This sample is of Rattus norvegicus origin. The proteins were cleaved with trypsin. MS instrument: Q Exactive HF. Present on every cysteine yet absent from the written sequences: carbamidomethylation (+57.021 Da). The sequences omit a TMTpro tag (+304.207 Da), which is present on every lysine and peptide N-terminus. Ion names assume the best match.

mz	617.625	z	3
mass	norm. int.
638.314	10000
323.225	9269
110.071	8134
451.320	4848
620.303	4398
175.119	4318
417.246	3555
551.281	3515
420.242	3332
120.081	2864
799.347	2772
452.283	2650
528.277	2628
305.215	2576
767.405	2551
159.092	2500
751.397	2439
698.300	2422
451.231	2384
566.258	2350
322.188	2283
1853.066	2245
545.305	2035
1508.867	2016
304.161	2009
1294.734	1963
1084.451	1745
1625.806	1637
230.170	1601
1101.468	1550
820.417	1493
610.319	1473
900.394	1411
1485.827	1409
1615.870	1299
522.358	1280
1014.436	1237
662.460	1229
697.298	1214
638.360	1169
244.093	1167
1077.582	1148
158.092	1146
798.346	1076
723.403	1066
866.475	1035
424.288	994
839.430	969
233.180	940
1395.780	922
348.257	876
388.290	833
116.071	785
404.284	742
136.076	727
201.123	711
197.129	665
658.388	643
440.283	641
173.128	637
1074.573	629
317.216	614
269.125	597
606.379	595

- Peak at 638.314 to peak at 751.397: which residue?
  A gap of 113.083 fits leucine or isoleucine (L/I), residue mass 113.084.

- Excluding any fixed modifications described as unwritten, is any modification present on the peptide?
  No, there is none to report.

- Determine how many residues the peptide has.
  A total of 13 residues.

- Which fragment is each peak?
  175.119 (y1) | 322.188 (y2) | 451.231 (y3) | 566.258 (y4) | 697.298 (y5) | 798.346 (y6) | 420.242 (b1) | 551.281 (b2) | 638.314 (b3) | 751.397 (b4) | 158.092 (y1-NH3) | 620.303 (b3-H2O) | 820.417 (b5-H2O) | 610.319 (a3) | 723.403 (a4) | 120.081 (F immonium) | 305.215 (intact tag)

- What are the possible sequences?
  1) DMSISNTTMDEFR | 99%

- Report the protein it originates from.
  Cullin-3 (Cul3, B5DF89), residues 476 to 488.